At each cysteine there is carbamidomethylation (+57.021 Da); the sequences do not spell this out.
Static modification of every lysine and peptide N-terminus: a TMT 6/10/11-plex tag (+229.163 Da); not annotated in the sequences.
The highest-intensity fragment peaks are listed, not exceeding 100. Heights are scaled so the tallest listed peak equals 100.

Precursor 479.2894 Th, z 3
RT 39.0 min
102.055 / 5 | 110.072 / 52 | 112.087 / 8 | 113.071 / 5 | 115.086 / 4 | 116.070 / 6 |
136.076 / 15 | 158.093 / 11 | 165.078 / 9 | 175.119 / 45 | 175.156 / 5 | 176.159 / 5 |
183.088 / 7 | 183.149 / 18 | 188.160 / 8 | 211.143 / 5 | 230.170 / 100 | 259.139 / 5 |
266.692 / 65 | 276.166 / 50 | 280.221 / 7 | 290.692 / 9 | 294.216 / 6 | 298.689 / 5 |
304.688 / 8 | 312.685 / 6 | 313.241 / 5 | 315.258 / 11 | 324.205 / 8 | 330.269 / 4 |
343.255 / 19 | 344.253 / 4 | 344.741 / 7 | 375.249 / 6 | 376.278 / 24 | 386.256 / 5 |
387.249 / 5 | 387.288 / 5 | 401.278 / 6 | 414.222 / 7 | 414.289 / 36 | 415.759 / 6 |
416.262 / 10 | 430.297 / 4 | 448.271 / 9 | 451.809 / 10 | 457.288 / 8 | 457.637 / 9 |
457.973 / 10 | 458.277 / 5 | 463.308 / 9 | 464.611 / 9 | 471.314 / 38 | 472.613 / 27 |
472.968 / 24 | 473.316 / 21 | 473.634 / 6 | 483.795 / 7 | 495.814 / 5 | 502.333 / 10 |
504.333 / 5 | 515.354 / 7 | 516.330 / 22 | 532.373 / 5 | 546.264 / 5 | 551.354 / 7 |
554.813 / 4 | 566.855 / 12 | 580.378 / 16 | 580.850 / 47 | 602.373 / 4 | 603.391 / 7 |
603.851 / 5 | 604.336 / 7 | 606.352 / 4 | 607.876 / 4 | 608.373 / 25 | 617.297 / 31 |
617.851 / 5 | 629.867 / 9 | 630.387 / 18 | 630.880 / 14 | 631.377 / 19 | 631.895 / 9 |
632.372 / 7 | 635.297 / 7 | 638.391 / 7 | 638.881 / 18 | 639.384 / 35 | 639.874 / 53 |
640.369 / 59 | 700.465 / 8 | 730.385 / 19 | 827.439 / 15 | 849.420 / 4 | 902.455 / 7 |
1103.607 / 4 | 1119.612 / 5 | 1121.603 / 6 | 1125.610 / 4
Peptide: KTLTEETR (99%)
Modified residues: only the fixed ones
Molecular formula: C56[13C]8H112N14[15N]2O20
Theoretical neutral mass: 1434.8448 Da
Error: +1.1 ppm
Explained intensity: 29%
Cleavages seen: 7 of 7
Species: Mus musculus
Observed mass: 1434.846 Da
Labelled peaks: 230.170 intact tag, 276.166 y2, 580.850 b6^2+, 175.119 y1, 617.297 y5-18, 516.330 b5^2+, 631.377 b7^2+, 730.385 y6-18, 158.093 y1-17, 451.809 b4^2+, 112.087 imm(R-17), 344.741 b2^2+, 635.297 y5, 401.278 b3^2+, 294.216 b1^2+, 102.055 imm(E), 259.139 y2-17, 849.420 y7

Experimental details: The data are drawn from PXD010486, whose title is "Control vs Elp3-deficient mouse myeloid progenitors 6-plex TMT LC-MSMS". The sample was obtained from Mus musculus. Conditions of this sample: material: bone marrow myeloid progenitor cells (Lineage- Sca1- Kit+); genotypes mixed: control (Elp3 floxed) and Elp3-deficient (Elp3 floxed vav-iCre), 3 each. Proteins were cut into peptides with trypsin. Acquired on Q Exactive.